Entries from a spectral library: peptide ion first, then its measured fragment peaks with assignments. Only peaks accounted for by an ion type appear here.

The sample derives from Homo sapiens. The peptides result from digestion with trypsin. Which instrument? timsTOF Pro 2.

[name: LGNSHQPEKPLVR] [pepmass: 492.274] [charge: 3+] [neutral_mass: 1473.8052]
       MZ         I Annotation
  396.162         9 internal-GNSH
  474.782         5  y8-H2O++
  484.316        37       y4+
  509.244         5       b5+
  612.411         8       y5+
  619.291         9   b6-H2O+
  637.299        13       b6+
  652.863         4     y11++
  741.455         7       y6+
  821.483         6   y7-NH3+
  838.512       100       y7+
  863.395         4       b8+
  949.533        11   y8-NH3+
  966.559        32       y8+
 1344.692        25  y12-NH3+
 1361.718        45      y12+
END
Certainty: 99%

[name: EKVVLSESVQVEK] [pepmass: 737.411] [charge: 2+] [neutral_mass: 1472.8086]
       MZ         I Annotation
  258.146        16       b2+
  357.219        55       b3+
  456.279        15       b4+
  503.277        15       y4+
  551.359        26   b5-H2O+
  655.849        15 b12-NH3++
  672.901        22     y12++
  689.373        45       y6+
  785.433        22       b7+
  818.421        15       y7+
  905.456       100       y8+
 1018.543        89       y9+
 1117.596        82      y10+
 1216.670        67      y11+
END
Certainty: 99%